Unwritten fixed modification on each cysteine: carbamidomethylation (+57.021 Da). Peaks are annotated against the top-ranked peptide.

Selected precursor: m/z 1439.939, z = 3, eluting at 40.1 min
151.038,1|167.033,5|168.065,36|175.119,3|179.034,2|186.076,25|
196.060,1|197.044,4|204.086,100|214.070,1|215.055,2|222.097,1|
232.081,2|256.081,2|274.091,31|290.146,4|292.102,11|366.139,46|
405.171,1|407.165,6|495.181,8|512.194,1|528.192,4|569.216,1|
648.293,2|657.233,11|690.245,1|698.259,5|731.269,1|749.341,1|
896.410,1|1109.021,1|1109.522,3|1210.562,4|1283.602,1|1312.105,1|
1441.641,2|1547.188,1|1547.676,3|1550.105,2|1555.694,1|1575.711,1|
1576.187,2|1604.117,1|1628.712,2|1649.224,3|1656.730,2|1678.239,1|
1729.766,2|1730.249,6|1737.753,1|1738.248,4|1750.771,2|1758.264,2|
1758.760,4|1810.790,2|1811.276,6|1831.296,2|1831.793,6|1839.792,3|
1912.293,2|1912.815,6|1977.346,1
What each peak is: 175.119: y1; 290.146: y2; 405.171: y3; 648.293: y6; 749.341: y7; 896.410: y8; 1555.694: y14-17; 168.065: HexNAc-2H2O; 186.076: HexNAc-H2O; 204.086: HexNAc; 274.091: NeuAc-H2O; 292.102: NeuAc; 366.139: HexHexNAc; 512.194: HexHexNAcFuc; 528.192: Hex2HexNAc; 657.233: HexHexNAcNeuAc; 1109.021: Y0^2; 1210.562: Y1^2; 1312.105: Y2^2; 1109.522: Y0^2 13C
Candidate: SLGSGGSVSQLFSN[Glycan:HexNAc5Hex4Fuc1NeuAc1]FTGSVDDR, 90%
Molecular formula: C174H277N33O93; Calculated monoisotopic mass: 4316.7960 Da; Bond coverage: 6 of 21; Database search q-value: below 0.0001

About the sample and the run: For digestion, trypsin was used. Fragmentation type: HCD.